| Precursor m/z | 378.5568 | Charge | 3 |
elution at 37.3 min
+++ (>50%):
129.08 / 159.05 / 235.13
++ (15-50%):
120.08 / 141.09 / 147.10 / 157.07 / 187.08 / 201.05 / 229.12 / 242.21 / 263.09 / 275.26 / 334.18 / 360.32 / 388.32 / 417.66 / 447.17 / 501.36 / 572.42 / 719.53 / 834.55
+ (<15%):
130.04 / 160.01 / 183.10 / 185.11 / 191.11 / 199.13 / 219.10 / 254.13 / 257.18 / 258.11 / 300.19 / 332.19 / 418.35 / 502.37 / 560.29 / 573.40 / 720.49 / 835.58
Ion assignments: 120.08 imm F; 129.08 y1-H2O; 147.10 y1; 159.05 a2; 187.08 b2; 257.18 y2-H2O; 275.26 y2; 300.19 b3; 360.32 y6++; 388.32 y3; 417.66 y7++; 501.36 y4; 502.37 y4 iso1; 572.42 y5; 573.40 y5 iso1; 719.53 y6; 720.49 y6 iso1; 834.55 y7; 835.58 y7 iso1
Suggested sequence: DAIDFALLKK (0.25); else DALDFALLKK (0.25); else DAIDFALIKK (0.25); else DALDFALIKK (0.15)
These differ only by I and L, which have the same mass.
Observed mass: 1132.649 Da

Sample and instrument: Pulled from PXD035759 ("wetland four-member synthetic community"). Sample conditions: organism: Ruminiclostridium cellulolyticum + Desulfovibrio vulgaris + Methanospirillum hungatei + Methanosaeta concilii; strain: H10 + Hildenborough + JF-1 + GP6; material: cells (quad-culture cell pellet); medium: modified VM medium with 10 g/L cellulose. Protein digestion was performed with trypsin. Fragmentation was carried out by HCD, with LTQ Orbitrap Elite as the instrument. Low-resolution MS/MS; allow 0.5 m/z on fragment masses.